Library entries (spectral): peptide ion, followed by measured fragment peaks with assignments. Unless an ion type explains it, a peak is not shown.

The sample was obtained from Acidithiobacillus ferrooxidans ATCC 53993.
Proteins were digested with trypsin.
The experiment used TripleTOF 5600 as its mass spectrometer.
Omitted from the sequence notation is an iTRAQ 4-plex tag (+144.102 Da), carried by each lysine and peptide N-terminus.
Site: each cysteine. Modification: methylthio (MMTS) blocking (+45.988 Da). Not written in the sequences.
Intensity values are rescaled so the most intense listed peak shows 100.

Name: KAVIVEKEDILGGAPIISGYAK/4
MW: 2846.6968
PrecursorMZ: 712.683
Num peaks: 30
136.075 10 Imm-Y
145.108 9 tag ion
183.148 10 PI-CO internal
211.145 6 PI internal
291.214 32 y1
362.250 35 y2
402.247 4 EK internal
417.306 4 b1
488.341 8 b2
525.314 14 y3
582.334 30 y4
587.416 18 b3
630.355 5 VEKE internal
646.315 9 EKED internal
669.366 64 y5
700.501 11 b4
782.450 25 y6
799.563 7 b5
893.038 20 b13++
992.599 4 y8
1200.805 7 b7
1329.827 9 b8
1426.854 4 b9-H2O
1444.865 100 b9
1529.966 8 a10
1557.957 24 b10
1643.037 4 a11
1671.037 16 b11
1728.056 11 b12
1856.121 36 b14
Confidence in the match: very strong, 99%